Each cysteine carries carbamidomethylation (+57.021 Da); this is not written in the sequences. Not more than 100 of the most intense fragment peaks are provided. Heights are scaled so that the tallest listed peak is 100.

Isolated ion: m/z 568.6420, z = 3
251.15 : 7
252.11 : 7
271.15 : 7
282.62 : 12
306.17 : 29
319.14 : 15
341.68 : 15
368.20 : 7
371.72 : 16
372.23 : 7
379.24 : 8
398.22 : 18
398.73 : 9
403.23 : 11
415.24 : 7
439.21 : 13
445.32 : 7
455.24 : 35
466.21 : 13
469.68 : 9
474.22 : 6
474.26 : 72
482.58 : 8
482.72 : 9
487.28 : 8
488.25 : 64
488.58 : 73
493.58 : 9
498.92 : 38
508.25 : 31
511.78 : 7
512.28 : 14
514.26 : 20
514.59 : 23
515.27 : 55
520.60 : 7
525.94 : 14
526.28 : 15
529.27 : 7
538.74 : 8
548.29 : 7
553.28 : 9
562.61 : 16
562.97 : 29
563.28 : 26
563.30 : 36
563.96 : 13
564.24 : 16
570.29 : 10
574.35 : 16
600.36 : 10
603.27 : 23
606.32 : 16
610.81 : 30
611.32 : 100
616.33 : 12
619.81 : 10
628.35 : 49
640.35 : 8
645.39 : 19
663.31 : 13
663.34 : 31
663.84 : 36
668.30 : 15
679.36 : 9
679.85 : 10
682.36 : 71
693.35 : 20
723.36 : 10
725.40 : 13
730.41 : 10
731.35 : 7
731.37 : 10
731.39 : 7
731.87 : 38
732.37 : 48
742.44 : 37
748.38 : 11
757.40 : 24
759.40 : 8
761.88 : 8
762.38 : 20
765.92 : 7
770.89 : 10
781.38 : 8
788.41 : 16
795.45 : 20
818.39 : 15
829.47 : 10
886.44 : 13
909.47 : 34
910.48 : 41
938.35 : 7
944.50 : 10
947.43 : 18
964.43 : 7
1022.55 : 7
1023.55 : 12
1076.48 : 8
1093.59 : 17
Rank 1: KLHNSTLDLAHALDR (99%)
Calculated monoisotopic mass: 1702.9115 Da; Mass error: -4.3 ppm; Cleavages seen: 11 of 14; Precursor neutral mass: 1702.904 Da; Order not fixed by the main ion series: S5-T6, L13-R15
Assignments: y5^2 306.17 | y6^2 341.68 | b3 379.24 | y7^2 398.22 | y3 403.23 | b8^2 455.24 | y4 474.26 | y13^3 488.25 | y13^3 13C 488.58 | b9^2 511.78 | y9^2 512.28 | y14^3 525.94 | y14^3 13C 526.28 | prec-NH3^3 562.97 | b5-NH3 563.30 | y11^2 606.32 | y5 611.32 | y12^2 663.34 | y12^2 13C 663.84 | y6 682.36 | y13-NH3^2 723.36 | y13^2 731.87 | y13^2 13C 732.37 | y14^2 788.41 | y7 795.45 | b8 909.47 | y8 910.48 | b9 1022.55 | y9 1023.55 | b10 1093.59
Looks chimeric with: RNPFIEESKHFHY [z=3] - y2 319.14 | b3 368.20 | y3 466.21 | b4 515.27 | y4 603.27 | b5 628.35 | y5 731.35 | b6 757.40 | y6 818.39 | b7 886.44 | y7 947.43 | y8 1076.48

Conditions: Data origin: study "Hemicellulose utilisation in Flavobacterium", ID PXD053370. Organism of origin: Flavobacterium sp. F52. Sample details: strain: DSM2064 (UW101); material: whole cells; medium: minimal A medium with glucose. Proteins were subjected to digestion with trypsin. Spectrometer: Orbitrap Fusion.